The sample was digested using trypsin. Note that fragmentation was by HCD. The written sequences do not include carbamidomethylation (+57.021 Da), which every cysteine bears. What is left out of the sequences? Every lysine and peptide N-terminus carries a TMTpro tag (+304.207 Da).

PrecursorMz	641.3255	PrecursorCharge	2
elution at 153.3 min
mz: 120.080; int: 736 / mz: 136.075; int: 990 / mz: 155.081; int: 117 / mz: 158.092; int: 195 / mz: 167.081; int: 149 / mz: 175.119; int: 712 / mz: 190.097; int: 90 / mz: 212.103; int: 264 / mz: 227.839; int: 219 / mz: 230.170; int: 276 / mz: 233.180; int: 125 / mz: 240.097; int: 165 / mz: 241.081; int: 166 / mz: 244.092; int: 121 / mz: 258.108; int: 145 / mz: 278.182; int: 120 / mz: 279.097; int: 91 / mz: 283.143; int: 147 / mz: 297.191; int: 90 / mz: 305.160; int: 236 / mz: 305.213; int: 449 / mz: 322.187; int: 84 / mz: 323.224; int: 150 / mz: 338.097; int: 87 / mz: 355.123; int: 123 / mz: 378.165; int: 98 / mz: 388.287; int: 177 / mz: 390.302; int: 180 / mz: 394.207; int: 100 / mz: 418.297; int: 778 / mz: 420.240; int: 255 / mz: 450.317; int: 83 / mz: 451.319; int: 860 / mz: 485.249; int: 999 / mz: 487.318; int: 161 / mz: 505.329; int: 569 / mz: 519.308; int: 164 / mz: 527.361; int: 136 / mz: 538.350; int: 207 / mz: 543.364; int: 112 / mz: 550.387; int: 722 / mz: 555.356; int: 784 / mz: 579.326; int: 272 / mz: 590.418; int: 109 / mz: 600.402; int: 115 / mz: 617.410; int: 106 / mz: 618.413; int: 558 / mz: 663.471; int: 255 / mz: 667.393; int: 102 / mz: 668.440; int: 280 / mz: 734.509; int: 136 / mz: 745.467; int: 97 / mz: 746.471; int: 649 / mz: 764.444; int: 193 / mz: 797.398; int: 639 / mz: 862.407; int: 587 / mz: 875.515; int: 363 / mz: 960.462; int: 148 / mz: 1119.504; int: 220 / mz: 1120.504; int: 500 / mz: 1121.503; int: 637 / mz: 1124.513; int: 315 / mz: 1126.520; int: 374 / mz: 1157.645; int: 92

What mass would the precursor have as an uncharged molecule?
1280.636 Da, which is the difference m/z − 1.00728 multiplied by 2.

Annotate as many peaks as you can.
y1 (175.119), y2 (322.187), y3 (485.249), y6 (862.407), b1 (420.240), b2 (519.308), b4 (797.398), b5 (960.462), y1-NH3 (158.092), y2-NH3 (305.160), internal-VYD (378.165), Imm-F (120.080), Imm-Y (136.075), intact tag (305.213)

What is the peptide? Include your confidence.
- DVYDYFR - 99%